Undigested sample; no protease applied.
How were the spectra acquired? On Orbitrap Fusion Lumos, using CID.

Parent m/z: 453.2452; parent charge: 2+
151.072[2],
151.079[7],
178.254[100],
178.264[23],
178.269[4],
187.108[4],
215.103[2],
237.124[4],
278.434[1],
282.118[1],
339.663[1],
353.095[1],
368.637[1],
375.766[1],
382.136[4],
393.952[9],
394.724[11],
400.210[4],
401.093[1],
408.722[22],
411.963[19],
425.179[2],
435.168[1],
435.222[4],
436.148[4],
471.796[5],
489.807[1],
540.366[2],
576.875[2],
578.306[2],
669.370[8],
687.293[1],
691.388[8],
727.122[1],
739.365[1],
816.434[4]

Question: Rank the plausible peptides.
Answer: DVIRNAFA
Certainty: 0.95

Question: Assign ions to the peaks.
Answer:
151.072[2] none,
151.079[7] none,
178.254[100] none,
178.264[23] none,
178.269[4] none,
187.108[4] a2,
215.103[2] b2,
237.124[4] y2,
278.434[1] none,
282.118[1] none,
339.663[1] none,
353.095[1] none,
368.637[1] none,
375.766[1] none,
382.136[4] none,
393.952[9] none,
394.724[11] none,
400.210[4] b7-NH3++,
401.093[1] none,
408.722[22] b7++,
411.963[19] none,
425.179[2] none,
435.168[1] none,
435.222[4] none,
436.148[4] none,
471.796[5] none,
489.807[1] none,
540.366[2] none,
576.875[2] none,
578.306[2] y5,
669.370[8] b6,
687.293[1] none,
691.388[8] y6,
727.122[1] none,
739.365[1] none,
816.434[4] b7

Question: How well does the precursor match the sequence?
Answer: Calc. m/z 453.2456, error -0.9 ppm.

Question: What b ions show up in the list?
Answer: b2, b6 and b7.

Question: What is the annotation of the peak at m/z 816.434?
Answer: That peak, m/z 816.434, is b7: the first 7 residues (DVIRNAF), charge 1+.